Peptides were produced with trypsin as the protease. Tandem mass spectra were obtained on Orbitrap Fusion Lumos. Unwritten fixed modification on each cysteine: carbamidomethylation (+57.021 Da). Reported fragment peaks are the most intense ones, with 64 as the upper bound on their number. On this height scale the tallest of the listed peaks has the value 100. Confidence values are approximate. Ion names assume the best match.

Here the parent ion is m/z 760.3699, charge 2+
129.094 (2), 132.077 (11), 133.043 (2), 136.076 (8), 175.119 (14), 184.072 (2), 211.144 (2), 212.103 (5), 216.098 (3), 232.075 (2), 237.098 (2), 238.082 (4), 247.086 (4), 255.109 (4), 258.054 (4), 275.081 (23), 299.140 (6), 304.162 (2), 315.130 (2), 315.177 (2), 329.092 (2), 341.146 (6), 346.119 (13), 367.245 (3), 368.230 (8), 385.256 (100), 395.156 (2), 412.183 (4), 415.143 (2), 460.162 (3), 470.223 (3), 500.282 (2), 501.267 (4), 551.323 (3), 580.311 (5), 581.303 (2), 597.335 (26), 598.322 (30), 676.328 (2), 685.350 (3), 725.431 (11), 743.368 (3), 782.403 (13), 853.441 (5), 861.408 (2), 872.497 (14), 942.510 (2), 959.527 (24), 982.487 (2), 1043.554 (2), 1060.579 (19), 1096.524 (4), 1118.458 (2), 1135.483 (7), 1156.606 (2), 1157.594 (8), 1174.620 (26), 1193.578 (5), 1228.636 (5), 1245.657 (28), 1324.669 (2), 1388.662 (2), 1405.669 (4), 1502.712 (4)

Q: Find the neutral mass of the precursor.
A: 1518.725 Da; that is (m/z − 1.00728) times 2.

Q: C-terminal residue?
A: Arginine (R).

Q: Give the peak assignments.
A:
- 175.119: y1
- 385.256: y3
- 500.282: y4
- 597.335: y5
- 725.431: y6
- 872.497: y7
- 959.527: y8
- 1060.579: y9
- 1174.620: y10
- 1245.657: y11
- 275.081: b2
- 346.119: b3
- 460.162: b4
- 1135.483: b10
- 367.245: y3-H2O
- 368.230: y3-NH3
- 580.311: y5-NH3
- 942.510: y8-NH3
- 1043.554: y9-NH3
- 1156.606: y10-H2O
- 1157.594: y10-NH3
- 1228.636: y11-NH3
- 1388.662: y12-NH3
- 258.054: b2-NH3
- 329.092: b3-NH3
- 1118.458: b10-NH3
- 247.086: a2
- 211.144: internal-PL
- 216.098: internal-NT
- 232.075: internal-CA
- 133.043: Imm-C(cam)

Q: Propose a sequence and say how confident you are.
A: NCANTSFKPDPLR
Match probability: 0.99
Lower-ranked matches: nothing close

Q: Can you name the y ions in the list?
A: y1, y3, y4, y5, y6, y7, y8, y9, y10 and y11.

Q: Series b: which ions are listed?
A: b2, b3, b4 and b10.